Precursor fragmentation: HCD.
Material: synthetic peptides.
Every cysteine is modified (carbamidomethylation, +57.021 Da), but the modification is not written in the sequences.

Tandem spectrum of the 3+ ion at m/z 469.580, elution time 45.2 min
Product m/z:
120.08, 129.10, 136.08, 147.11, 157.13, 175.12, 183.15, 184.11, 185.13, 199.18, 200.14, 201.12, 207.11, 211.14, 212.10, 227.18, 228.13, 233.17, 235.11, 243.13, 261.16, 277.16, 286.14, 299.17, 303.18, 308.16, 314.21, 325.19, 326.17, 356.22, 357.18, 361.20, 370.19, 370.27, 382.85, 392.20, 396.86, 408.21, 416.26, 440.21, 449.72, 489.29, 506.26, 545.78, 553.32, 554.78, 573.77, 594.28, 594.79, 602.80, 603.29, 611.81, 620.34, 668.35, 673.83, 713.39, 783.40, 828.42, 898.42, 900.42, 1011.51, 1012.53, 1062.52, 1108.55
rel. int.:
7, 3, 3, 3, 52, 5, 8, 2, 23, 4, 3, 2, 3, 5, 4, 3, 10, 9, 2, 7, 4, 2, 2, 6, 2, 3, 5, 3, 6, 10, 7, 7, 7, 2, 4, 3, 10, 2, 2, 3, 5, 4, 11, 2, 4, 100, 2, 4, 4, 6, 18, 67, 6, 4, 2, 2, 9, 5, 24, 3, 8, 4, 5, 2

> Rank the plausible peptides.
ALNPLDYMKWR (secure, 99%)

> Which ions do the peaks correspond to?
y8++ 554.78, y9++ 611.81, a2 157.13, y6 898.42, b2 185.13, y9-NH3++ 603.29, y7++ 506.26, internal-LN 228.13, y5 783.40, y7 1011.51, internal-PL-CO 183.15, y2 361.20, y8+++ 370.19, internal-PLD 326.17, y4 620.34, b3 299.17, y9-H2O++ 602.80, y1 175.12, internal-PL 211.14, y6++ 449.72, internal-NP 212.10, y3 489.29, y10++ 668.35, internal-NPLD 440.21, internal-LNP 325.19, internal-LN-CO 200.14, Y immonium 136.08, y5++ 392.20, b8-H2O 900.42, y8-H2O++ 545.78, y8 1108.55, y9+++ 408.21, internal-NP-CO 184.11